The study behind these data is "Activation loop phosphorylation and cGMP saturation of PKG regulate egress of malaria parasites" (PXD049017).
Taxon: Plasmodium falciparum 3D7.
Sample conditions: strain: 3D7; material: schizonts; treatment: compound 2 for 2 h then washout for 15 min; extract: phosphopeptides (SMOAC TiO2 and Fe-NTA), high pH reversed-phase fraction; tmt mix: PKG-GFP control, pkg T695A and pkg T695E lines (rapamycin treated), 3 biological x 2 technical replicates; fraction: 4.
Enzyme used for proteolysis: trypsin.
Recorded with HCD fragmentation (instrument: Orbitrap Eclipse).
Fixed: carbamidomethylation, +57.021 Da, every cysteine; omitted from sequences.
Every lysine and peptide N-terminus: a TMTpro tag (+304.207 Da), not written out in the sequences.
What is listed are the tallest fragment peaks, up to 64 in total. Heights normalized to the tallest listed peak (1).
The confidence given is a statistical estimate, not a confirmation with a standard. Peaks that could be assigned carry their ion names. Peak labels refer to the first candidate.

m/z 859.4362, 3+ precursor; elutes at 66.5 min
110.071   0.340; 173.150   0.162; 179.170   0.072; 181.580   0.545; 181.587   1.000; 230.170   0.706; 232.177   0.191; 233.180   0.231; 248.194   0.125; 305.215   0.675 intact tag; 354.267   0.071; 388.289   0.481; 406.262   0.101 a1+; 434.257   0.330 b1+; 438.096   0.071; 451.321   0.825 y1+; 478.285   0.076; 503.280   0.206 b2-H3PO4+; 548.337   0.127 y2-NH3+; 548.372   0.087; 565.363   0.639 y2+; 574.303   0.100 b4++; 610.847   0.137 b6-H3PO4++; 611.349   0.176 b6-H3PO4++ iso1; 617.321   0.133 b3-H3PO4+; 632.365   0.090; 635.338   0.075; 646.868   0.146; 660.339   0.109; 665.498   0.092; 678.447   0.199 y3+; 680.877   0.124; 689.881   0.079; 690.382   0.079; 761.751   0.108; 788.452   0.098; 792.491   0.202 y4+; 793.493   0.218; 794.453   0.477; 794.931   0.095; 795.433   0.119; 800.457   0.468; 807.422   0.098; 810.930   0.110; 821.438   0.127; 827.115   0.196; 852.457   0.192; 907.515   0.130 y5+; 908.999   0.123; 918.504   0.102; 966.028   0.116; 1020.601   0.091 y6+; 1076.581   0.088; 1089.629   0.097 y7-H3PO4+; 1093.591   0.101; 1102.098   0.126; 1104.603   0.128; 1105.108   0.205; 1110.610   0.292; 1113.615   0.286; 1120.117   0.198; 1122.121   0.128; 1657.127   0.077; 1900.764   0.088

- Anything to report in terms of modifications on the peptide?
  Yes, it bears phosphorylation on S2 and phosphorylation on S8.

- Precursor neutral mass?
  The expression (m/z − 1.00728) × 3 evaluates to 2575.287 Da.

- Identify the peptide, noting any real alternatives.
  ES[Phospho]NKGNAS[Phospho]IDNINK 99%

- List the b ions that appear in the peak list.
  b1 and b4.

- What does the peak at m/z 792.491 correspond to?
  Peak m/z 792.491 -> y4+: the last 4 residues (NINK), charge 1+.

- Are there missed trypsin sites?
  Cleavage was missed after K4, for a total of 1.